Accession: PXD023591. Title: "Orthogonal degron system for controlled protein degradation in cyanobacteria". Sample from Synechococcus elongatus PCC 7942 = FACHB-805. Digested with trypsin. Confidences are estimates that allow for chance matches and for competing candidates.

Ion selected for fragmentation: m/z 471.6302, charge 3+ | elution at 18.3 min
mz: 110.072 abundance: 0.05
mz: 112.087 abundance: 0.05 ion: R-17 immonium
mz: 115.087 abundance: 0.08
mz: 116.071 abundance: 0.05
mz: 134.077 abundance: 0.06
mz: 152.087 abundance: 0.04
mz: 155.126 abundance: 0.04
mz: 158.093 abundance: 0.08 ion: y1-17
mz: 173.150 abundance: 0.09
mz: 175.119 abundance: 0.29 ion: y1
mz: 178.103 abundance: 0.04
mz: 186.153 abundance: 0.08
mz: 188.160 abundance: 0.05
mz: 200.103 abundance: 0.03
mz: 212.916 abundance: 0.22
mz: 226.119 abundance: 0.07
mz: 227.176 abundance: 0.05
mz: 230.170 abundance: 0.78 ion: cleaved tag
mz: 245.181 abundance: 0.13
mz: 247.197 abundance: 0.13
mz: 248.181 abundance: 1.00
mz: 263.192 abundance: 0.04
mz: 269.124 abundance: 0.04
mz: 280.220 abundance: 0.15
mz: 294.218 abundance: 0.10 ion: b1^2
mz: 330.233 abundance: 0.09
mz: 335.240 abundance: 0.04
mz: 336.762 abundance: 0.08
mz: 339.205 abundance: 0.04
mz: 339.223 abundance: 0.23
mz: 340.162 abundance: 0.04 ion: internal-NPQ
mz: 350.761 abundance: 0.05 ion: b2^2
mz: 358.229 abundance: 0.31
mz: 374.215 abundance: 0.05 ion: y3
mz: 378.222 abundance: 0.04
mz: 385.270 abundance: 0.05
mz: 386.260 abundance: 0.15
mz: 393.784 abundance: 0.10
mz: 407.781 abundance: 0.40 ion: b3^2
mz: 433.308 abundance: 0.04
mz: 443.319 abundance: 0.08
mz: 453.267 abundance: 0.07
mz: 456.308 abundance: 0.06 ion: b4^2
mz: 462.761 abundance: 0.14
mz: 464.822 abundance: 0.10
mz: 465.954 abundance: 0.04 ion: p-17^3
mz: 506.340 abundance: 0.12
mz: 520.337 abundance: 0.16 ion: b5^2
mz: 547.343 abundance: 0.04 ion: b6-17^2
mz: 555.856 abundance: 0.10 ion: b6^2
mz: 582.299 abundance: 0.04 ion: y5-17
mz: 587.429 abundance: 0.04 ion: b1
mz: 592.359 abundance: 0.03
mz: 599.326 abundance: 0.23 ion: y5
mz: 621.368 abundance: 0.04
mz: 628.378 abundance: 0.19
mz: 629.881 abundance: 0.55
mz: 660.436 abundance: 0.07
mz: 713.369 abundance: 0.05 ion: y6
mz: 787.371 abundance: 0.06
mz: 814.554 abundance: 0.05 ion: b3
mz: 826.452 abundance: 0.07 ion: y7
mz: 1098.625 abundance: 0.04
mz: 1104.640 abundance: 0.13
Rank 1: (tmt)-K(tmt)LNPQAQR [99%]
Formula: C56[13C]8H111N17[15N]2O16
Calculated mass: 1411.8665 Da
Share of listed intensity explained: 34%
Cleavages seen: 7 of 7
Source protein: Branched-chain amino-acid ABC transport system periplasmic binding protein (SEA0029, Q935X0)
Position in protein: 170-177
Order not fixed by the main ion series: none